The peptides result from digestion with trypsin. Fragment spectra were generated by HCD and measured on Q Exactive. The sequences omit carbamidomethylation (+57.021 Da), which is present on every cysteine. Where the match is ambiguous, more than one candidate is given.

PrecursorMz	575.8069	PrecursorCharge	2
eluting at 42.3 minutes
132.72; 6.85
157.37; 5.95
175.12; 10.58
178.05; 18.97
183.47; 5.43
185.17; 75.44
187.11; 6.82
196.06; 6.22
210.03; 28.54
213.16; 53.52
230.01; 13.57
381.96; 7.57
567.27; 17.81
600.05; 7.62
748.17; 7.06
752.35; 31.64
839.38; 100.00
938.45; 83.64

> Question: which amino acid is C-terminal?
That is arginine (R).

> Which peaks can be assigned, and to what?
175.12 = y1 | 567.27 = y4 | 752.35 = y6 | 839.38 = y7 | 938.45 = y8 | 213.16 = b2 | 185.17 = a2 | 187.11 = internal VS

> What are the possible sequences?
* VLVSGQFNMR (prob. 99%)

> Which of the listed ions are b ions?
b2.

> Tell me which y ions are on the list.
y1, y4, y6, y7 and y8.

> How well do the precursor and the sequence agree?
The theoretical m/z is 575.8055, which gives an error of +2.4 ppm.

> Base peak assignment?
The ion at m/z 839.38 is y7, corresponding to the last 7 residues (SGQFNMR), charge 1+.